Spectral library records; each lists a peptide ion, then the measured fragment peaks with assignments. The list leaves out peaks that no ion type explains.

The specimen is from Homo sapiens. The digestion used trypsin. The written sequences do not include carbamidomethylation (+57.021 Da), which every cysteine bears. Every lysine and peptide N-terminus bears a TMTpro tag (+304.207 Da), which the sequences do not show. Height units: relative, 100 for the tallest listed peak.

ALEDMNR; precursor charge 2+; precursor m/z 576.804
102.055;3% imm E
104.053;14% imm M
112.087;17% imm R-NH3
157.109;3% y1-H2O
158.092;22% y1-NH3
175.119;100% y1
243.134;4% LE internal
245.077;3% ED internal
272.135;17% y2-NH3
289.162;6% y2
305.215;8% cleaved tag
348.257;7% a1
358.161;8% LED internal
376.252;21% b1
403.176;10% y3-NH3
420.202;75% y3
489.336;9% b2
518.202;4% y4-NH3
535.229;18% y4
618.378;7% b3
664.270;3% y5
733.406;26% b4
777.356;6% y6
Estimated confidence: firm, 98%

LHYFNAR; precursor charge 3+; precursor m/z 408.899
110.072;100% imm H
112.087;3% imm R-NH3
120.081;13% imm F
136.076;42% imm Y
158.092;9% y1-NH3
175.119;13% y1
186.087;3% NA internal
229.130;5% y2-NH3
234.124;2% FN-CO internal
246.156;3% y2
262.118;5% FN internal
273.135;4% HY-CO internal
283.144;7% YF-CO internal
301.129;3% HY internal
305.214;18% cleaved tag
311.139;3% YF internal
333.156;2% FNA internal
343.172;6% y3-NH3
360.199;7% y3
390.303;23% a1
418.299;44% b1
425.181;2% YFN internal
507.267;18% y4
527.362;7% a2
555.357;10% b2
653.305;1% y5-NH3
670.331;16% y5
807.390;5% y6
Estimated confidence: firm, 99%

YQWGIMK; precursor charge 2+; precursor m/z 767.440
136.076;9% imm Y
159.091;3% imm W
244.108;6% WG internal
287.150;5% QW-CO internal
305.214;58% cleaved tag
315.145;6% QW internal
357.192;6% WGI internal
372.166;9% QWG internal
440.283;54% a1
451.320;61% y1
468.278;100% b1
485.251;4% QWGI internal
568.341;17% a2
582.360;61% y2
596.336;84% b2
695.444;15% y3
752.466;50% y4
754.422;25% a3
782.416;26% b3
822.411;3% b4-NH3
839.437;57% b4
924.527;16% a5
938.545;29% y5
952.520;35% b5
1049.577;9% y6-NH3
1066.608;8% y6
1083.562;11% b6
Estimated confidence: firm, 99%

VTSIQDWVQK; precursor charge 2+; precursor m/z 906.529
159.091;16% imm W
302.113;3% DW internal
305.215;63% cleaved tag
376.288;49% a1
404.283;100% b1
430.172;6% QDW internal
451.320;81% y1
487.321;3% b2-H2O
505.331;40% b2
561.369;8% y2-H2O
562.352;29% y2-NH3
564.369;9% a3
574.351;19% b3-H2O
579.378;65% y2
592.363;62% b3
677.450;20% a4
687.435;18% b4-H2O
705.446;34% b4
805.514;6% a5
833.505;24% b5
864.526;39% y4
930.522;3% b6-H2O
948.532;88% b6
979.553;17% y5
1090.593;9% y6-NH3
1106.623;16% a7
1134.609;23% b7
1220.694;2% y7
1233.675;16% b8
1361.739;3% b9
1408.769;7% y9
Estimated confidence: firm, 99%

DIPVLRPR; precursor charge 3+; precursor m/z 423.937
112.087;9% imm R-NH3
169.134;18% PV-CO internal
175.119;19% y1
197.128;12% PV internal
255.145;10% y2-NH3
272.172;20% y2
305.214;6% cleaved tag
310.212;3% IPV internal
411.246;5% y3-NH3
420.241;60% b1
428.273;3% y3
466.313;8% PVLR internal
505.330;6% a2
524.330;22% y4-NH3
533.325;32% b2
541.357;7% y4
623.398;14% y5-NH3
640.426;6% y5
720.451;50% y6-NH3
729.446;2% b4
737.478;100% y6
833.534;4% y7-NH3
850.561;57% y7
Estimated confidence: firm, 99%